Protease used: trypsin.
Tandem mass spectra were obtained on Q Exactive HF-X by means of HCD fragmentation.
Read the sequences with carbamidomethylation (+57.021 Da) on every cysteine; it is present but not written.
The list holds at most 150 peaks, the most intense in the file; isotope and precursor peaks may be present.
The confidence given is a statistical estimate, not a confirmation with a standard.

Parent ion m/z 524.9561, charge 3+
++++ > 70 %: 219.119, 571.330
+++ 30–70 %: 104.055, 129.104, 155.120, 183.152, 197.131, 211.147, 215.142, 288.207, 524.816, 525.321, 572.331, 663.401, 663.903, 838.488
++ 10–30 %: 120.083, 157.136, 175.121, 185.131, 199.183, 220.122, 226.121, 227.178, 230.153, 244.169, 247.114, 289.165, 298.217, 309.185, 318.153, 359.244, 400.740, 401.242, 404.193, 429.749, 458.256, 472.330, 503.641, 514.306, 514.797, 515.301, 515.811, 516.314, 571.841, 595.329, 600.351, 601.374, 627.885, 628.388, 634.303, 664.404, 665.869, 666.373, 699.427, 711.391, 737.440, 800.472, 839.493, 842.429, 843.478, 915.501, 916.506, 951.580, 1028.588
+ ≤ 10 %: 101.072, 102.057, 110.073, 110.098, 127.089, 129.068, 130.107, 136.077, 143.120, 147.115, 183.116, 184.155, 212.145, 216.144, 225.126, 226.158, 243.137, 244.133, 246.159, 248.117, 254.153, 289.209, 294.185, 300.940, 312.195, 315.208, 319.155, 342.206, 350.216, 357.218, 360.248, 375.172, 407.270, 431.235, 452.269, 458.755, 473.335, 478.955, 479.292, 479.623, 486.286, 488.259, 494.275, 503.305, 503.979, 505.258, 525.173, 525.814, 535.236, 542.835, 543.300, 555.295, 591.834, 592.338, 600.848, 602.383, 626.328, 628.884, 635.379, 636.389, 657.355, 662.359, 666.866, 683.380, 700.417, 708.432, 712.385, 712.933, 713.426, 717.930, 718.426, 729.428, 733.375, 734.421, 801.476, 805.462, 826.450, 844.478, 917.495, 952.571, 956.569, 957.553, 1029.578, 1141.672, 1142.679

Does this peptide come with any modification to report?
No, none to report.

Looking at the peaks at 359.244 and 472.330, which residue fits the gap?
Subtraction gives 113.086, which matches the residue mass of leucine or isoleucine (L/I) (113.084).

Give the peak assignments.
mz,ion
175.121,y(1)
246.159,y(2)
359.244,y(3)
472.330,y(4)
601.374,y(5)
729.428,y(6)
843.478,y(7)
956.569,y(8)
542.835,y(9)++
600.351,y(10)++
665.869,y(11)++
243.137,b(2)
826.450,y(7)-NH3
591.834,y(10)-NH3++
657.355,y(11)-NH3++
225.126,b(2)-H2O
712.385,b(6)-H2O
102.057,a(1)
215.142,a(2)
101.072,imm. Q
104.055,imm. M
216.144,a(2) 13C
360.248,y(3) 13C
473.335,y(4) 13C
592.338,y(10)-NH3++ 13C
600.848,y(10)++ 13C
666.373,y(11)++ 13C
844.478,y(7) 13C

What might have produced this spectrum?
EIMDKINQEILAR
Chance of being right: 90%